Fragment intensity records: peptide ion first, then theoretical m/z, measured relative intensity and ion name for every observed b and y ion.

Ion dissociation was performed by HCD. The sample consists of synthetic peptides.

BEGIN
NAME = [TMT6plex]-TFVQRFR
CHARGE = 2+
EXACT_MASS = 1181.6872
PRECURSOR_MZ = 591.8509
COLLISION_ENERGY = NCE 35
mz         int        Annotation
================================
175.1190   100        y1
322.1874   40         y2
331.2179   40         b1
431.2608   40         b5++
478.2863   60         b2
504.7950   20         b6++
577.3547   60         b3
606.3470   10         y4
705.4133   60         b4
852.4839   30         y6
861.5144   20         b5
END

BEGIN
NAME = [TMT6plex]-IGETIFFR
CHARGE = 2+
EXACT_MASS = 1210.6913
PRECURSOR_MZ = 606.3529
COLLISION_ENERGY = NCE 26
mz         int        Annotation
================================
175.1190   100        y1
322.1874   8          y2
343.2543   63         b1
400.2757   5          b2
469.2558   8          y3
529.3184   49         b3
582.3398   5          y4
630.3660   32         b4
683.3875   51         y5
743.4501   89         b5
812.4301   8          y6
869.4516   97         y7
890.5185   92         b6
1037.5869  54         b7
END

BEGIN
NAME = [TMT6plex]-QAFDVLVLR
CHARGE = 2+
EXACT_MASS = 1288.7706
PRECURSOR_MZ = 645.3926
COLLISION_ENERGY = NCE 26
mz         int        Annotation
================================
175.1190   36         y1
288.2030   4          y2
358.2288   26         b1
429.2659   11         b2
576.3343   5          b3
599.4239   93         y5
691.3613   100        b4
714.4509   5          y6
790.4297   17         b5
903.5137   26         b6
932.5564   28         y8
1002.5822  26         b7
1115.6663  26         b8
END

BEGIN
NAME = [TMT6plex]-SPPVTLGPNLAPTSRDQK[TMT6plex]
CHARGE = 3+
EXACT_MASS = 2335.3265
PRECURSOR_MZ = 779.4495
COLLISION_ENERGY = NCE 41
mz         int        Annotation
================================
317.2022   100        b1
376.2757   21         y1
414.2550   7          b2
431.7508   2          y5++
504.3343   40         y2
511.3078   1          b3
530.8011   13         y7++
566.3196   10         y8++
610.3762   23         b4
619.3613   12         y3
622.8616   4          y9++
679.8831   2          y10++
711.4238   28         b5
728.4095   17         y11++
756.9202   23         y12++
775.4623   2          y4
813.4623   8          y13++
824.5079   12         b6
862.4944   3          y5
863.9861   11         y14++
881.5294   17         b7
913.5203   4          y15++
962.0467   7          y16++
963.5421   3          y6
1010.5731  9          y17++
1060.5948  22         y7
1092.6251  3          b9
1131.6320  10         y8
1205.7091  2          b10
1244.7161  3          y9
1455.8118  4          y11
1512.8331  8          y12
1625.9172  2          y13
1726.9650  1          y14
END

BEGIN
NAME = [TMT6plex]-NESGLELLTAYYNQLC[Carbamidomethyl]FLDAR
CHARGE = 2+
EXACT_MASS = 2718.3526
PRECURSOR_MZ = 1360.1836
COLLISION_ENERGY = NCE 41
mz         int        Annotation
================================
175.1190   28         y1
246.1561   100        y2
344.2131   32         b1
361.1830   4          y3
473.2557   32         b2
474.2671   8          y4
560.2878   18         b3
617.3092   32         b4
621.3355   5          y5
730.3933   24         b5
781.3661   5          y6
859.4359   49         b6
894.4502   2          y7
972.5200   17         b7
1022.5088  2          y8
1085.6040  8          b8
1136.5518  2          y9
1186.6517  2          b9
END

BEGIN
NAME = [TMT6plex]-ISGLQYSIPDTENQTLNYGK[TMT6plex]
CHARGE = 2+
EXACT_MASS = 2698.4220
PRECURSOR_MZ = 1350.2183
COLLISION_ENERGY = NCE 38
mz         int        Annotation
================================
343.2543   60         b1
376.2757   36         y1
430.2863   35         b2
433.2972   76         y2
487.3078   59         b3
596.3605   56         y3
600.3918   68         b4
710.4034   60         y4
728.4504   99         b5
823.4875   29         y5
891.5137   61         b6
924.5352   21         y6
978.5458   100        b7
1052.5938  8          y7
1091.6299  30         b8
1166.6367  9          y8
1295.6793  3          y9
1303.7096  6          b10
1396.7269  6          y10
1608.8066  14         y12
END

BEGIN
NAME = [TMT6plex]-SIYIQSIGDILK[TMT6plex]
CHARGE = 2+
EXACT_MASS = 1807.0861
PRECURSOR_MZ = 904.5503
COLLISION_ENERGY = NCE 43
mz         int        Annotation
================================
317.2022   98         b1
376.2757   77         y1
430.2863   87         b2
489.3598   37         y2
593.3496   100        b3
602.4438   38         y3
706.4337   33         b4
717.4708   7          y4
774.4922   22         y5
834.4922   23         b5
887.5764   7          y6
921.5243   13         b6
974.6083   11         y7
1034.6084  2          b7
1091.6299  1          b8
1102.6670  4          y8
1206.6567  9          b9
1215.7510  4          y9
1319.7408  2          b10
1378.8143  1          y10
END

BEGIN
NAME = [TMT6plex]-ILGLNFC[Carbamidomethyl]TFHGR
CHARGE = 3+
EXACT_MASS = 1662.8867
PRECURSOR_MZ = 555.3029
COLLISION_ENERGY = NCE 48
mz         int        Annotation
================================
175.1190   18         y1
185.1033   8          y3++
232.1404   24         y2
258.6375   1          y4++
309.1613   6          y5++
343.2543   59         b1
369.1993   20         y3
456.3383   37         b2
513.3598   100        b3
516.2678   14         y4
617.3154   16         y5
626.4438   22         b4
740.4868   15         b5
777.3461   9          y6
924.4145   2          y7
END

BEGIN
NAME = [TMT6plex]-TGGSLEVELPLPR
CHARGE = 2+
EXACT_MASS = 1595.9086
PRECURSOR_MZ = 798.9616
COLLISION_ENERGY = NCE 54
mz         int        Annotation
================================
175.1190   53         y1
272.1717   51         y2
331.2179   27         b1
385.2558   5          y3
388.2393   14         b2
445.2608   29         b3
482.3085   22         y4
532.2928   83         b4
595.3926   14         y5
645.3769   53         b5
724.4352   1          y6
774.4195   100        b6
823.5036   1          y7
873.4879   16         b7
1002.5305  10         b8
END

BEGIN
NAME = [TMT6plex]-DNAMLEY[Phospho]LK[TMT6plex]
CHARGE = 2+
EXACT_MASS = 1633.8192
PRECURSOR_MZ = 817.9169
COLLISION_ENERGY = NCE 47
mz         int        Annotation
================================
345.1971   94         b1
376.2757   59         y1
459.2401   83         b2
489.3598   18         y2
530.2772   100        b3
661.3177   64         b4
732.3895   4          y3
774.4017   25         b5
903.4443   20         b6
END